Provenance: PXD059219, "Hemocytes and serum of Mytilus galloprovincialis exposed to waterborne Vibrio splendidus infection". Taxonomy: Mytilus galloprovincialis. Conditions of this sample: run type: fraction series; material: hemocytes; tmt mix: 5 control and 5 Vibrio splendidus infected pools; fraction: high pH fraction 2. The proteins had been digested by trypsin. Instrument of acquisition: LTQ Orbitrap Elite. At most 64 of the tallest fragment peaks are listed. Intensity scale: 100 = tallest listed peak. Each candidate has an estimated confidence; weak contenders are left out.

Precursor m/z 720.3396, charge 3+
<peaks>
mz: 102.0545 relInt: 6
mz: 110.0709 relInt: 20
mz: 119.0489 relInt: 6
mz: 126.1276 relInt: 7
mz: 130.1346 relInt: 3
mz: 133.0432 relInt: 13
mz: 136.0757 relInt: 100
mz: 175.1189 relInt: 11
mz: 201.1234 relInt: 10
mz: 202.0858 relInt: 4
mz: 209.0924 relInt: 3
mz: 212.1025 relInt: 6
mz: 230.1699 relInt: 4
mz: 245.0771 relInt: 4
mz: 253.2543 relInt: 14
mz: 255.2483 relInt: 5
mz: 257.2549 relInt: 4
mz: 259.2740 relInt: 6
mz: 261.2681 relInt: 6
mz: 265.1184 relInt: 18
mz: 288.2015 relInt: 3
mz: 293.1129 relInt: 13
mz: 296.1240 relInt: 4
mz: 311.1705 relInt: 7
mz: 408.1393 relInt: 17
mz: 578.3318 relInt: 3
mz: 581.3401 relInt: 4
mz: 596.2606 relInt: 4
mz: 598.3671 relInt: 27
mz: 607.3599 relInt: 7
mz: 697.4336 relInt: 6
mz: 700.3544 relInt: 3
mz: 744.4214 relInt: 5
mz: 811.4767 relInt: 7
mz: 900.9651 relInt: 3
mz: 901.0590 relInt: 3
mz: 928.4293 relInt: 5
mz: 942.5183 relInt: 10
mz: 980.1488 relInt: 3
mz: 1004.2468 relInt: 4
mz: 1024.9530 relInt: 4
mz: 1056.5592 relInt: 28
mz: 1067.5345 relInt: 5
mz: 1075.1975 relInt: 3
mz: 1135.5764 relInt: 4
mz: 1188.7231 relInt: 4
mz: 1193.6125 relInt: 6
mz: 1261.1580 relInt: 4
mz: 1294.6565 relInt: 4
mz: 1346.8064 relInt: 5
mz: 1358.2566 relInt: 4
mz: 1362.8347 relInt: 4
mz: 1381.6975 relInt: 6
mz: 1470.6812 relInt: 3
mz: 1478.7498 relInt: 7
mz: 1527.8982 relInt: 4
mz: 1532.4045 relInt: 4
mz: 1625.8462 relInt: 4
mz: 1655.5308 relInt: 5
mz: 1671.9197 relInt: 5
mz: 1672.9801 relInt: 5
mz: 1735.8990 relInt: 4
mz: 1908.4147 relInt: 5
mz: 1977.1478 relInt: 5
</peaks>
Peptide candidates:
* YEDIC[Carbamidomethyl]PSTHNMNVPNVIR (very high)
Modified residues: carbamidomethylation on C5 | Intensity explained: 62% | Backbone bonds with an ion: 13 of 17 | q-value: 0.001 | Order not shown by the fragments: Y1-E2, I4-C5, P14-V16
Ions assigned:
<peaks>
mz: 102.0545 relInt: 6 annotation: immonium E
mz: 110.0709 relInt: 20 annotation: immonium H
mz: 119.0489 relInt: 6 annotation: ?
mz: 126.1276 relInt: 7 annotation: ?
mz: 130.1346 relInt: 3 annotation: ?
mz: 133.0432 relInt: 13 annotation: immonium C(cam)
mz: 136.0757 relInt: 100 annotation: immonium Y
mz: 175.1189 relInt: 11 annotation: y1
mz: 201.1234 relInt: 10 annotation: ?
mz: 202.0858 relInt: 4 annotation: ?
mz: 209.0924 relInt: 3 annotation: ?
mz: 212.1025 relInt: 6 annotation: internal-PN
mz: 230.1699 relInt: 4 annotation: ?
mz: 245.0771 relInt: 4 annotation: internal-ED
mz: 253.2543 relInt: 14 annotation: ?
mz: 255.2483 relInt: 5 annotation: ?
mz: 257.2549 relInt: 4 annotation: ?
mz: 259.2740 relInt: 6 annotation: ?
mz: 261.2681 relInt: 6 annotation: ?
mz: 265.1184 relInt: 18 annotation: a2
mz: 288.2015 relInt: 3 annotation: y2
mz: 293.1129 relInt: 13 annotation: b2
mz: 296.1240 relInt: 4 annotation: ?
mz: 311.1705 relInt: 7 annotation: internal-NVP
mz: 408.1393 relInt: 17 annotation: b3
mz: 578.3318 relInt: 3 annotation: ?
mz: 581.3401 relInt: 4 annotation: y5-NH3
mz: 596.2606 relInt: 4 annotation: ?
mz: 598.3671 relInt: 27 annotation: y5
mz: 607.3599 relInt: 7 annotation: ?
mz: 697.4336 relInt: 6 annotation: y6
mz: 700.3544 relInt: 3 annotation: ?
mz: 744.4214 relInt: 5 annotation: ?
mz: 811.4767 relInt: 7 annotation: y7
mz: 900.9651 relInt: 3 annotation: ?
mz: 901.0590 relInt: 3 annotation: ?
mz: 928.4293 relInt: 5 annotation: ?
mz: 942.5183 relInt: 10 annotation: y8
mz: 980.1488 relInt: 3 annotation: ?
mz: 1004.2468 relInt: 4 annotation: ?
mz: 1024.9530 relInt: 4 annotation: ?
mz: 1056.5592 relInt: 28 annotation: y9
mz: 1067.5345 relInt: 5 annotation: ?
mz: 1075.1975 relInt: 3 annotation: ?
mz: 1135.5764 relInt: 4 annotation: ?
mz: 1188.7231 relInt: 4 annotation: ?
mz: 1193.6125 relInt: 6 annotation: y10
mz: 1261.1580 relInt: 4 annotation: ?
mz: 1294.6565 relInt: 4 annotation: y11
mz: 1346.8064 relInt: 5 annotation: ?
mz: 1358.2566 relInt: 4 annotation: ?
mz: 1362.8347 relInt: 4 annotation: ?
mz: 1381.6975 relInt: 6 annotation: y12
mz: 1470.6812 relInt: 3 annotation: ?
mz: 1478.7498 relInt: 7 annotation: y13
mz: 1527.8982 relInt: 4 annotation: ?
mz: 1532.4045 relInt: 4 annotation: ?
mz: 1625.8462 relInt: 4 annotation: ?
mz: 1655.5308 relInt: 5 annotation: ?
mz: 1671.9197 relInt: 5 annotation: ?
mz: 1672.9801 relInt: 5 annotation: ?
mz: 1735.8990 relInt: 4 annotation: ?
mz: 1908.4147 relInt: 5 annotation: ?
mz: 1977.1478 relInt: 5 annotation: ?
</peaks>